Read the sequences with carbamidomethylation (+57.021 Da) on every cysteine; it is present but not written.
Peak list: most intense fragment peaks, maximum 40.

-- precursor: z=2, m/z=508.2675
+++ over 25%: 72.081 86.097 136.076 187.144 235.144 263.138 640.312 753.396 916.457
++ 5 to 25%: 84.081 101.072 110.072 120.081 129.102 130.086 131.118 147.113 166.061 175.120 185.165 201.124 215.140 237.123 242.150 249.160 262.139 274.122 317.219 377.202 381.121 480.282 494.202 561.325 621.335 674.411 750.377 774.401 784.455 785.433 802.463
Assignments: y1 +K 147.11, y3 +GL 317.22, y4 +Y 480.28, y5 +C 640.31, y6 +I 753.40, y6²⁺ 377.20, y7 +Y 916.46, b2 +VY 263.14, y1-H2O 129.10, y1-NH3 130.09, a2 235.14, IC internal 274.12, CYG internal 381.12, Imm-V 72.08, Imm-K-NH3 84.08, Imm-L/I 86.10, Imm-Y 136.08
Plausible peptides:
1) VYICYGLK | confident
PTMs: only the fixed ones; Formula: C48H74N10O12S; Calculated mass: 1014.5208 Da; Precursor mass error: -0.4 ppm; Matched intensity: 71%; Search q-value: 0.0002; Residues whose order the peaks leave open: G6-L7

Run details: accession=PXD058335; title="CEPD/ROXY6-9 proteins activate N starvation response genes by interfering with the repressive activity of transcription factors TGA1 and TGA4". Organism(s): Arabidopsis thaliana. Roots labeled with 150 µM biotin for 1 h; streptavidin bead enrichment of biotinylated proteins, SDS-PAGE in-gel trypsin digest, C18 StageTip cleanup; nanoLC-MS/MS on Q Exactive HF, DDA top10 HCD. Recorded for this sample: strain: Col-0; material: root; treatment: biotin 150 µM, 1 h; extract: streptavidin pull-down of biotinylated proteins. Proteolytic enzyme: trypsin. The mass spectrometer was Q Exactive HF. The software merged each recognised isotope cluster into one peak at charge 1.